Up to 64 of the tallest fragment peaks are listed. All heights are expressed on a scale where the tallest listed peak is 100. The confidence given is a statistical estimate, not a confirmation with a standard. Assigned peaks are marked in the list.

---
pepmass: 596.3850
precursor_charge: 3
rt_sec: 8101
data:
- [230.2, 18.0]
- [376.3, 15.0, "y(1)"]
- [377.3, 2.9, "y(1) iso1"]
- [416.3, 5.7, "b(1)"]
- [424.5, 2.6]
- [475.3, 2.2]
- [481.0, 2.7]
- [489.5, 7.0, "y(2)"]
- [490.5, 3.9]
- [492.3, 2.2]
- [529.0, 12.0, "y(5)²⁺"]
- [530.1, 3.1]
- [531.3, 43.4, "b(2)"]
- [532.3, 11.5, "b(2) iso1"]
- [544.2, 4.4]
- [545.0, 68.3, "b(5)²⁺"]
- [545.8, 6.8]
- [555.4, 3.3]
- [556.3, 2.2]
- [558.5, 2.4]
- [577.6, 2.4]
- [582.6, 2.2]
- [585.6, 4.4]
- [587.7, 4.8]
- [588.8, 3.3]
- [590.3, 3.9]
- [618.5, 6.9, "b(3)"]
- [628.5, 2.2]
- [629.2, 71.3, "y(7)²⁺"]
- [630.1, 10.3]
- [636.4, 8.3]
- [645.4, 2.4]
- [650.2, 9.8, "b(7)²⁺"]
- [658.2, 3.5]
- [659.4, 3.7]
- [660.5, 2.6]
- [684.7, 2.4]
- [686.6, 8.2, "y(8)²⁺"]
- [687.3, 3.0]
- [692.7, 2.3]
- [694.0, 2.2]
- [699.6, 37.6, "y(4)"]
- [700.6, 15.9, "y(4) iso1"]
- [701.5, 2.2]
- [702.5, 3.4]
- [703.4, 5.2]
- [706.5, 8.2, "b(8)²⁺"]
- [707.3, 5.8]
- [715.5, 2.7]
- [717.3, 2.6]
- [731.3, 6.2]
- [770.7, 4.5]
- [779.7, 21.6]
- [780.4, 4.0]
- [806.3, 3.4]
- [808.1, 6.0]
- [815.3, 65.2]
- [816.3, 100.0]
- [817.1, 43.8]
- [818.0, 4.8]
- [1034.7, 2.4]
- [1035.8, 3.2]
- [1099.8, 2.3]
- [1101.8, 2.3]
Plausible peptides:
* [+229.1629]-WDSIK[+229.1629]PLLK[+229.1629]: 99%
Modified residues: a TMT 6/10/11-plex tag on the N-terminus, a TMT 6/10/11-plex tag on K5 and a TMT 6/10/11-plex tag on K9
Monoisotopic mass: 1786.1325 Da
Mass error: +0.4 ppm
Bonds covered: 7 of 8
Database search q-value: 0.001
From protein: Triple functional domain protein (TRIO, O75962)
Organism: Homo sapiens
Precursor neutral mass: 1786.133 Da

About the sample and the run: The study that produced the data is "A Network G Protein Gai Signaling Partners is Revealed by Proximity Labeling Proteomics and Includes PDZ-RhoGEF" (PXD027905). The sample was sourced from Homo sapiens. The proteins had been digested by trypsin. These are CID spectra acquired on Orbitrap Fusion. Fragment m/z values are accurate only to about 0.5.